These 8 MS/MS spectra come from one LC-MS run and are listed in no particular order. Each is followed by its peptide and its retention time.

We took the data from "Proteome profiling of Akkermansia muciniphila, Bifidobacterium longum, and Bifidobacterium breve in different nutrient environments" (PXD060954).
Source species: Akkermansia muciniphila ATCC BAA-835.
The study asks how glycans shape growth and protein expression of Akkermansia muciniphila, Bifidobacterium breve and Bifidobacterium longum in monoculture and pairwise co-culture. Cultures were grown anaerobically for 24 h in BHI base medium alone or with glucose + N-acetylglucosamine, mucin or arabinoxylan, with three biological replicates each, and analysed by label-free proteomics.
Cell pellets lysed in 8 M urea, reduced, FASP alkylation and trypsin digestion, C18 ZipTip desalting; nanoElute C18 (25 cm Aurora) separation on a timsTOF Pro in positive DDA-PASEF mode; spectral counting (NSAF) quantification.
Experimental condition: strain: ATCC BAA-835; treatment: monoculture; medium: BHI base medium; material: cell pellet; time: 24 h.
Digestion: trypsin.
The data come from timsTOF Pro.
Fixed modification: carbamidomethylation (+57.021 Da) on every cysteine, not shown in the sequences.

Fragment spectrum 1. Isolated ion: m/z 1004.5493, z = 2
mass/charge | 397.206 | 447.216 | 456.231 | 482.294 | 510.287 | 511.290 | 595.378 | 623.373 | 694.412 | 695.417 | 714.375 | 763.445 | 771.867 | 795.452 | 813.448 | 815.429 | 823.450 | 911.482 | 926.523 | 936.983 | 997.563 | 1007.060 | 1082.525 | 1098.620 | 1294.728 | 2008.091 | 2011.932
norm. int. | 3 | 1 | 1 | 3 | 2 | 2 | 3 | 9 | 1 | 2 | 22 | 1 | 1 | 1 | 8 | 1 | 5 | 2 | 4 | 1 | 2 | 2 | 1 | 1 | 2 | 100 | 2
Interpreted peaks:
397.21,b4
447.22,y4
482.29,a5
510.29,b5
595.38,a6
623.37,b6
694.41,b7
714.38,y7
795.45,a8
813.45,y8
823.45,b8
926.52,y9
997.56,y10
1098.62,y11
1294.73,b13
2008.09,precursor
Interpretation: LPDALIAESTAIVPGLDGQK
Estimated probability: 0.99
Also possible: n/a
Elution time: 23.5 minutes

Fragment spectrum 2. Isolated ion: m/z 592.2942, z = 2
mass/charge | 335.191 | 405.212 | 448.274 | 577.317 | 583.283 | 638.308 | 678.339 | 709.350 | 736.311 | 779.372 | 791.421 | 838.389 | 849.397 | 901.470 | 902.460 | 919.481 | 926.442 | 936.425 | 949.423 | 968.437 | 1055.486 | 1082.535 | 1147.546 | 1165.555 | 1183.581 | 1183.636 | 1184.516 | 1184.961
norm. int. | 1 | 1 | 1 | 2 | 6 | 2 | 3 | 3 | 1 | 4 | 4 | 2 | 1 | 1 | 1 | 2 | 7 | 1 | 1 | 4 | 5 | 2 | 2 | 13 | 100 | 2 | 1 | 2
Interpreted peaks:
335.19,y3
405.21,b3
448.27,y4
577.32,y5
583.28,precursor-H2O^2
736.31,b6
779.37,y7
849.40,b7
926.44,y8
936.43,b8
1055.49,y9
1183.58,precursor
Interpretation: KEFSDELSTK
Estimated probability: 0.99
Also possible: n/a
Apparently also in the isolation window: VYQITNTGGTK [z=2] - y7 678.34, y8 791.42, y9 919.48, y10 1082.54
Elution time: 10.0 minutes

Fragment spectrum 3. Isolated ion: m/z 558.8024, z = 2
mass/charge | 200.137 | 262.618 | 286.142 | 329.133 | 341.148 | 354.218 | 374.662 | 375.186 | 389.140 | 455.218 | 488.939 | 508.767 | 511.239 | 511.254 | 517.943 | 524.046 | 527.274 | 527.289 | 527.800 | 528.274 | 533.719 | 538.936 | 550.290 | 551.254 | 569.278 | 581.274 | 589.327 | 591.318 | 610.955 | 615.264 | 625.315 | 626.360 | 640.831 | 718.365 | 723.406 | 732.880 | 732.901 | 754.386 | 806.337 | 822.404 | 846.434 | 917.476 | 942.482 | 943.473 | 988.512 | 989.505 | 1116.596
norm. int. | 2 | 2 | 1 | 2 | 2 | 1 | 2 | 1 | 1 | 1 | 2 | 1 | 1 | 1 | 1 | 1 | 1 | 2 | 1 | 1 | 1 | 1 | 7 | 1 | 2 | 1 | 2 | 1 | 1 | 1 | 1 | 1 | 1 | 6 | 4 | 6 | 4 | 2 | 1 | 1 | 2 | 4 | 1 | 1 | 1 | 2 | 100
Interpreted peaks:
200.14,b2
511.25,b5-NH3
528.27,b5
550.29,precursor-NH3^2
589.33,y5
718.37,y6
846.43,y7
917.48,y8
942.48,b9
988.51,y9
1116.60,precursor
Interpretation: KAAQELTAER
Estimated probability: 0.99
Also possible: n/a
Elution time: 7.2 minutes

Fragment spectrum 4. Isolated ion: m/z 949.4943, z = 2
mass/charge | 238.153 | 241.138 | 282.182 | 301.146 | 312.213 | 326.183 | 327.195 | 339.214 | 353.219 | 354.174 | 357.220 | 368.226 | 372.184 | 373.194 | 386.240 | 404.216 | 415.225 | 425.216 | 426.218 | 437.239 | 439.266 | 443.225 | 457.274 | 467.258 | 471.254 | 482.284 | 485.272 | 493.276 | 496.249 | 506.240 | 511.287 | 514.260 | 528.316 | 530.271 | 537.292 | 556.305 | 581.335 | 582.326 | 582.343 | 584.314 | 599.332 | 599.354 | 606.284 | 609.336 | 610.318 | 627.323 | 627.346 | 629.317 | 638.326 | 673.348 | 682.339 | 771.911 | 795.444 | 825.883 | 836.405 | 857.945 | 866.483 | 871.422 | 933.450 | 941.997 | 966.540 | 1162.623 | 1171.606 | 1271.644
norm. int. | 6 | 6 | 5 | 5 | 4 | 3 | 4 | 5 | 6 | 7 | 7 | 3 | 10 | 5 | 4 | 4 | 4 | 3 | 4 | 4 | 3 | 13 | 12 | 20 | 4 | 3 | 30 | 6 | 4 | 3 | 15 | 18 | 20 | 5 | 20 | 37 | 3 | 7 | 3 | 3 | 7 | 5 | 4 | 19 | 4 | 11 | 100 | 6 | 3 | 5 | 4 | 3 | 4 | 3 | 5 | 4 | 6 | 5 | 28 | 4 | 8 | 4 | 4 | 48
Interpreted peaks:
238.15,b3-H2O
357.22,b4
404.22,y4
457.27,a6
467.26,b6-H2O
485.27,b6
528.32,a7
556.31,b7
599.35,a8
606.28,y6
609.34,b8-H2O
627.32,y13-H2O^2
627.35,b8
795.44,b10
836.41,y8
866.48,b11
933.45,y9
1271.64,y13
Interpretation: ALATGAAAPAAVPVMAMAADK
Estimated probability: 0.99
Also possible: n/a
Elution time: 20.3 minutes

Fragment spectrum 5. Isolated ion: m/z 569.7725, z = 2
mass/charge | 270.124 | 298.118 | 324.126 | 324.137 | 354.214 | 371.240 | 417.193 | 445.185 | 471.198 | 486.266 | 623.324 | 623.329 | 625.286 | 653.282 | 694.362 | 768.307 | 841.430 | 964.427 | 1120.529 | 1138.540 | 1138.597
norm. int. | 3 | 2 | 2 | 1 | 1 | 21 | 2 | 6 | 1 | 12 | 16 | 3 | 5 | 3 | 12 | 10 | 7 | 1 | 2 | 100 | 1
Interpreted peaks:
270.12,a2
298.12,b2
354.21,y3-NH3
371.24,y3
417.19,a3
445.19,b3
471.20,int. FAHD
486.27,y4
623.32,y5
625.29,a5
653.28,b5
694.36,y6
768.31,b6
841.43,y7
964.43,b8
1138.54,precursor
Interpretation: [-17.0265]-QWFAHDPVR
Estimated probability: 0.99
Also possible: n/a
Elution time: 17.9 minutes

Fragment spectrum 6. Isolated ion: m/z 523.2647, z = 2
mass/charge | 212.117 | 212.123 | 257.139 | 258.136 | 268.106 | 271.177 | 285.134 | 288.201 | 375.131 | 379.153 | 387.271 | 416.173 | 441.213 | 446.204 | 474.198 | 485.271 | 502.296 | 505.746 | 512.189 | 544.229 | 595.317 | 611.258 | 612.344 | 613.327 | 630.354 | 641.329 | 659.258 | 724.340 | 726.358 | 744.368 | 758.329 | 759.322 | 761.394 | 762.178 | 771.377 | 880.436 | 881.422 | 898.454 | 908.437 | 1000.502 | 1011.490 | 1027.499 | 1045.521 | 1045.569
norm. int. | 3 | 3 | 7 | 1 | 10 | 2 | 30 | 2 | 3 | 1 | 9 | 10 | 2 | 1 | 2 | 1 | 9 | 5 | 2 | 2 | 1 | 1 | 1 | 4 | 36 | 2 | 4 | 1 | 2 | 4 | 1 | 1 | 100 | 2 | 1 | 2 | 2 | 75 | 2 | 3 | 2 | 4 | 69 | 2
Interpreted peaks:
257.14,a2
271.18,y2-NH3
285.13,b2
288.20,y2
375.13,int. MQD
387.27,y3
416.17,b3
441.21,y7-NH3^2
474.20,int. MQDV
485.27,y4-NH3
502.30,y4
512.19,int. HMQD
544.23,b4
612.34,y5-H2O
613.33,y5-NH3
630.35,y5
659.26,b5
744.37,y6-NH3
758.33,b6
761.39,y6
880.44,y7-H2O
881.42,y7-NH3
898.45,y7
1045.52,precursor
Interpretation: FHMQDVLR
Estimated probability: 0.99
Also possible: n/a
Elution time: 14.9 minutes

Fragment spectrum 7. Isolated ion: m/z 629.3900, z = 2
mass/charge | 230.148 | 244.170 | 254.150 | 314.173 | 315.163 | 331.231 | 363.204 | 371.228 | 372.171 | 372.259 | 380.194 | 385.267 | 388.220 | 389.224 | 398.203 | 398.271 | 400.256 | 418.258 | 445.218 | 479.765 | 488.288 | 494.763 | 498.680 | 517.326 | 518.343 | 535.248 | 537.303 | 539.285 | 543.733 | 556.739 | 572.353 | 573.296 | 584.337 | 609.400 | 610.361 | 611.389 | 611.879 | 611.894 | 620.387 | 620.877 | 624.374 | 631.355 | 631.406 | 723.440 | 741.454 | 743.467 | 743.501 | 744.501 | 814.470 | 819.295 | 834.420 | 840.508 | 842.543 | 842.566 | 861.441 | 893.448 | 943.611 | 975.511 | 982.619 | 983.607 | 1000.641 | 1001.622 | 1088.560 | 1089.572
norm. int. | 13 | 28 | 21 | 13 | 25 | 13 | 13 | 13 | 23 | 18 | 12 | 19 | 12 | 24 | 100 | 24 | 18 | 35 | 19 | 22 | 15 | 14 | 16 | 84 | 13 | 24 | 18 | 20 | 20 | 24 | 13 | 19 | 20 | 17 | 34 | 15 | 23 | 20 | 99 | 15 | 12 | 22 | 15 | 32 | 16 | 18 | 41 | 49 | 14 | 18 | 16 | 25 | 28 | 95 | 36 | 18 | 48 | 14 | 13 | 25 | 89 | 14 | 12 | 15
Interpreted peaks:
230.15,a3
315.16,b4
331.23,y3
371.23,int. LGTV
372.26,y7^2
398.20,b5-H2O
400.26,y4-H2O
418.26,y4
517.33,y5
610.36,b7-H2O
620.39,precursor-H2O^2
620.88,precursor-NH3^2
723.44,b8-H2O
741.45,b8
743.50,y7
840.51,b9
842.57,y8
943.61,y9
982.62,y10-H2O
983.61,y10-NH3
1000.64,y10
Interpretation: SGLGTVLLVSALK
Estimated probability: 0.99
Also possible: n/a
Elution time: 23.7 minutes

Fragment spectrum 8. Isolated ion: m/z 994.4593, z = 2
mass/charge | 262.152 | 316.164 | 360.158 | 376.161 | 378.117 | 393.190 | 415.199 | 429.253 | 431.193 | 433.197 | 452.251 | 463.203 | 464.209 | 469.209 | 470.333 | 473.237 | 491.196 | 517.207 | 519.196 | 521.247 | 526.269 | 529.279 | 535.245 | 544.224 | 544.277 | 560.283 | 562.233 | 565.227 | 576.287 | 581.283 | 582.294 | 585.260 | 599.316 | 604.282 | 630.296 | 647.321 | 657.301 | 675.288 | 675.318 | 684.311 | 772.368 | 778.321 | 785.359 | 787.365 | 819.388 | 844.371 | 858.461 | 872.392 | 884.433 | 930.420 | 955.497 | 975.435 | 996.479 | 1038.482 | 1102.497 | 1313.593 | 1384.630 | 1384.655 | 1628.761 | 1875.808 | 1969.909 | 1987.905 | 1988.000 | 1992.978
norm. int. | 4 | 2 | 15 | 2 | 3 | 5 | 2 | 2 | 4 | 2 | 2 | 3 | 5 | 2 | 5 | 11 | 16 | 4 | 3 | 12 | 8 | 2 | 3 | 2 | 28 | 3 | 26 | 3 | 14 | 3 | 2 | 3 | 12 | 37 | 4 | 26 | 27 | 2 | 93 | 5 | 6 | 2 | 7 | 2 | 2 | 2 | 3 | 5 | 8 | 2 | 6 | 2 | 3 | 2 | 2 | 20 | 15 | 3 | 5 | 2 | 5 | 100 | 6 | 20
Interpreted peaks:
262.15,y2
360.16,b3
376.16,y3-NH3
378.12,int. MDM
393.19,y3
431.19,int. DMLA
463.20,a4
491.20,b4
521.25,y5
576.29,a5
604.28,b5
647.32,a6
657.30,y13^2
675.32,b6
684.31,y6
772.37,b7
785.36,y7
872.39,y17^2
884.43,y8
1102.50,y10
1313.59,y13
1384.63,y14
1628.76,y16
1987.91,precursor
Interpretation: LMDMLAPGGSMVTYGAMSR
Estimated probability: 0.99
Also possible: n/a
Elution time: 21.7 minutes